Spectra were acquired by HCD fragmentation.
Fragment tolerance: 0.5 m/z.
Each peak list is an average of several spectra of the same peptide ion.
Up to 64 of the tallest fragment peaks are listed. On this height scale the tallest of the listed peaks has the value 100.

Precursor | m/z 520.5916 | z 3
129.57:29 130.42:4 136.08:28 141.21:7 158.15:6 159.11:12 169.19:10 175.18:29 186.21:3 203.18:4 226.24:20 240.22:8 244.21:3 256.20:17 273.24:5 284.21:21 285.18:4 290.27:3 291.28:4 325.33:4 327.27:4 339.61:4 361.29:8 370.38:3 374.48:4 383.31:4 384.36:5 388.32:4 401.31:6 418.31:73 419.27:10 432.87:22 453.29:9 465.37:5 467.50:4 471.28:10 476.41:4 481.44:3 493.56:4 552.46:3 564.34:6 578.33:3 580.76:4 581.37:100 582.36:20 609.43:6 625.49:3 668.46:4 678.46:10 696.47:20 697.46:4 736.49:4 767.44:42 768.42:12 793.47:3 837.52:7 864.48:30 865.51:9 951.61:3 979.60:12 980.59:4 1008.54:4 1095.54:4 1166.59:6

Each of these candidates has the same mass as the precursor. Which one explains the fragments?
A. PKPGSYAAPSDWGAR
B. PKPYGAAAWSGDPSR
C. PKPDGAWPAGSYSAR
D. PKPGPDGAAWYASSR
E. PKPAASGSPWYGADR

The answer is E, PKPAASGSPWYGADR.

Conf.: firm, 99%
Fragment ions: 136.08 (immonium Y), 158.15 (y1-NH3), 159.11 (immonium W), 175.18 (y1), 226.24 (b2), 273.24 (y2-NH3), 290.27 (y2), 291.28 (y5^2), 361.29 (y3), 384.36 (y6^2), 388.32 (b9-H2O^2), 401.31 (y4-NH3), 418.31 (y4), 419.27 (y4 13C), 432.87 (y7^2), 465.37 (b5), 476.41 (y8^2), 552.46 (b6), 564.34 (y5-NH3), 581.37 (y5), 582.36 (y5 13C), 609.43 (b7), 678.46 (b8-H2O), 696.47 (b8), 697.46 (b8 13C), 767.44 (y6), 768.42 (y6 13C), 793.47 (b9), 864.48 (y7), 865.51 (y7 13C), 951.61 (y8), 979.60 (b10), 980.59 (b10 13C), 1008.54 (y9), 1095.54 (y10), 1166.59 (y11)